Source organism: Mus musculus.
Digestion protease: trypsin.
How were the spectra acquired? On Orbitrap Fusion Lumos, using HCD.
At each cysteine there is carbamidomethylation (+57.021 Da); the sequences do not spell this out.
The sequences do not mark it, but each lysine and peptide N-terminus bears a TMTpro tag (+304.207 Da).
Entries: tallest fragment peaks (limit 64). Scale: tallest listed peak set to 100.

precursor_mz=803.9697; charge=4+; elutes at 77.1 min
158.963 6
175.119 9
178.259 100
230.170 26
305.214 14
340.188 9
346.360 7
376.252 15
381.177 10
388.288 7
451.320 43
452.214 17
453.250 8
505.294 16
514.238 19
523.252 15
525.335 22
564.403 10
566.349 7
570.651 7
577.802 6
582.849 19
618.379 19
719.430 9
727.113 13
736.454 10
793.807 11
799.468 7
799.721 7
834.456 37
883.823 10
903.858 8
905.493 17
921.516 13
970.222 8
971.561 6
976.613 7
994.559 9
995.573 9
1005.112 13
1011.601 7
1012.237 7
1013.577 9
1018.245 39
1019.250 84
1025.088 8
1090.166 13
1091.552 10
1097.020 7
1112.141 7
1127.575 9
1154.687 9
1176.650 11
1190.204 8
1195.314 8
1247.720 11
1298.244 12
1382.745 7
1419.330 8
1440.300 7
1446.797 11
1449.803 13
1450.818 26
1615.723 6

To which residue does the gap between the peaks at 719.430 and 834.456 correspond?
A gap of 115.026 fits aspartate (D), residue mass 115.027.

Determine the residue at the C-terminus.
Lysine (K).

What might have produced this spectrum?
AEITDAEGLGLKLEDRETVIK
Est. probability: 0.99

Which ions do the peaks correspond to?
451.320 y1; 564.403 y2; 525.335 y6 2+; 582.849 y7 2+; 976.613 y11 2+; 1005.112 y12 2+; 1090.166 y14 2+; 727.113 y14 3+; 1154.687 y15 2+; 1190.204 y16 2+; 793.807 y16 3+; 1247.720 y17 2+; 1298.244 y18 2+; 376.252 b1; 505.294 b2; 618.379 b3; 719.430 b4; 834.456 b5; 905.493 b6; 1091.552 b8; 1025.088 b14 2+; 883.823 b19 3+; 921.516 b20 3+; 799.468 prec-H2O 4+; 305.214 intact tag; 799.721 prec-H2O 4+ 13C

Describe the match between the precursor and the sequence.
Using the theoretical m/z of 803.9694, one obtains an error of +0.4 ppm.

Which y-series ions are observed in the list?
y1, y2, y6, y7, y11, y12, y14, y15, y16, y17 and y18.

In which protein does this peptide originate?
Dynactin subunit 1 (Dctn1, O08788), residues 933 to 953.